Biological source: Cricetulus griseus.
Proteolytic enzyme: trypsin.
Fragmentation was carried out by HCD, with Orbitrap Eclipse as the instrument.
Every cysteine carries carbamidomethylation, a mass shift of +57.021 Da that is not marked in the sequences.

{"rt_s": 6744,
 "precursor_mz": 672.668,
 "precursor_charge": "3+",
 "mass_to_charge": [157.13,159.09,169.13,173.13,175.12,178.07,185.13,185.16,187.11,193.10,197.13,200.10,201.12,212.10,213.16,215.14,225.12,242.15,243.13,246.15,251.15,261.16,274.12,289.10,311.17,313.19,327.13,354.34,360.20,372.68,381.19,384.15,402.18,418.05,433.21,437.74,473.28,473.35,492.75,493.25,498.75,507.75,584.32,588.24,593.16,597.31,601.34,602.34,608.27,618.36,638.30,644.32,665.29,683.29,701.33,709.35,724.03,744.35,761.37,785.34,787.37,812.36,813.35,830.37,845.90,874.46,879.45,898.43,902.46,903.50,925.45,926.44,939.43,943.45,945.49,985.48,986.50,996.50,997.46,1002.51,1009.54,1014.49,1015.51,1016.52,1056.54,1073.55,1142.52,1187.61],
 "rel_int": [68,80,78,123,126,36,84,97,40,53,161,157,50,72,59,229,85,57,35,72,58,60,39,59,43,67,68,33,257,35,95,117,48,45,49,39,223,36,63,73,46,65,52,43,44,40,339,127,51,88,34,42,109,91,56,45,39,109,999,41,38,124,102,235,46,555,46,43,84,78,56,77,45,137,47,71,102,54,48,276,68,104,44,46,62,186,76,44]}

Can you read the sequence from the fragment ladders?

From precursor m/z 672.668 and charge 3+, the neutral mass comes to 2014.982 Da.

From the C-terminus, the y series, with water plus one proton (19.018) as its origin:
y1 175.12: +156.10 = R
y2 246.15: +71.03 = A
y3 360.20: +114.05 = N
y4 473.28: +113.08 = L/I
y5 601.34: +128.06 = Q
y6 761.37: +160.03 = C(+57.02)
y7 874.46: +113.09 = L/I
y8 1002.51: +128.05 = Q
y9 1073.55: +71.04 = A
Going from the last y ion to the whole peptide (MH+): 942.44 = residues not identified by this step

b-ion ladder, read starting at the N-terminus, from a single proton (1.007):
b2 243.13: +242.12 = tentatively E + L/I, or K + N, order unknown
b? 683.29: +440.16 = residues not identified by this step
b? 830.37: +147.08 = F
b? 943.45: +113.08 = L/I
b? 1014.49: +71.04 = A

Putting the steps together: [242.12][440.16]FLAQLCQLNAR. This is not a full sequence. I and L are not distinguished.

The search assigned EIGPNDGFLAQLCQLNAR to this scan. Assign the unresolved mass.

242.12 Da is EI, whose residues add up to 242.127.
440.16 Da is GPNDG, whose residues add up to 440.166.
Calculated mass 2014.989 Da; observed 2014.982 Da.

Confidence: almost certain
What each peak is: 761.37 is y6 | 874.46 is y7 | 601.34 is y5 | 1002.51 is y8 | 360.20 is y3 | 830.37 is b8 | 215.14 is a2 | 473.28 is y4 | 1073.55 is y9 | 200.10 is int(AQ) | 943.45 is b9 | 175.12 is y1 | 812.36 is b8-H2O | 384.15 is int(GPND) | 744.35 is y6-NH3 | 665.29 is b7-H2O | 1014.49 is b10 | 813.35 is b8-NH3 | 381.19 is y6++ | 683.29 is b7 | 225.12 is b2-H2O | 185.13 is int(LA) | 246.15 is y2 | 212.10 is int(PN) | 985.48 is y8-NH3 | 157.13 is int(LA-CO) | 327.13 is int(PND) | 313.19 is int(LAQ) | 289.10 is int(CQ) | 242.15 is int(QL) | 584.32 is y5-NH3 | 608.27 is b6-H2O | 433.21 is int(DGFL) | 997.46 is b10-NH3 | 402.18 is int(QLC) | 274.12 is int(LC) | 243.13 is b2 | 372.68 is y6-NH3++